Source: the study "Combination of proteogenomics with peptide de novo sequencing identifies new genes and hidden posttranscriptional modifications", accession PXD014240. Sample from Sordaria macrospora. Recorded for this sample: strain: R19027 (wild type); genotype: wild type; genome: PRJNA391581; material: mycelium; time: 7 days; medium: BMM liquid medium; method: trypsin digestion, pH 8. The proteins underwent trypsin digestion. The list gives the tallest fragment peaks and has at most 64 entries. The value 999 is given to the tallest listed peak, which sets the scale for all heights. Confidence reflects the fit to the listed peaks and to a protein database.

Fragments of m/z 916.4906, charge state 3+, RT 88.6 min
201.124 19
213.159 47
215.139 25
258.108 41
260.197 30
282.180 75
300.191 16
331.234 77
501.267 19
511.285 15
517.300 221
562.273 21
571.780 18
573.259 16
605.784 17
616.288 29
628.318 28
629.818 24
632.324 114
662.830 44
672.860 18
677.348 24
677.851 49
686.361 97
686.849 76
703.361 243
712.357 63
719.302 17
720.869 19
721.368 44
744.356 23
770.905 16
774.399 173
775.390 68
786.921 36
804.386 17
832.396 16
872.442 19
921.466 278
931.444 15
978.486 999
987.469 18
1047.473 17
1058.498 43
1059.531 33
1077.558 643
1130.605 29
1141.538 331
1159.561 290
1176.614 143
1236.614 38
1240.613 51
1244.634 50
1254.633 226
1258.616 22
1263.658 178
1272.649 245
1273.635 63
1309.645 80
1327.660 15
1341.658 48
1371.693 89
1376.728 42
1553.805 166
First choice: IGGTTADQKDATIVLSVVGFAADGEALK
Confidence in the match: very high, 99%
PTMs: none; Elemental formula: C120H199N31O42; Theoretical neutral mass: 2746.4389 Da; Mass error: +4.0 ppm; Backbone bonds with an ion: 20 of 27; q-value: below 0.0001; Order not fixed by the main ion series: I1-A6, G24-E25, L27-K28
Interpreted peaks:
201.124 int(LS)
213.159 int(IV)
215.139 int(TI)
258.108 int(AAD)
260.197 y2
282.180 int(VLS-H2O)
300.191 int(VLS)
331.234 y3
501.267 b6
517.300 y5
616.288 b7
628.318 b13-NH3++
632.324 y6
677.348 b14-H2O++
677.851 b14-NH3++
686.361 b14++
703.361 y7
744.356 b8
774.399 y8
872.442 b9
921.466 y9
978.486 y10
987.469 b10
1058.498 b11
1059.531 y11-H2O
1077.558 y11
1141.538 b12-H2O
1159.561 b12
1176.614 y12
1244.634 b26++
1254.633 b13-H2O
1263.658 y13
1272.649 b13
1371.693 b14
1376.728 y14
1553.805 b16-H2O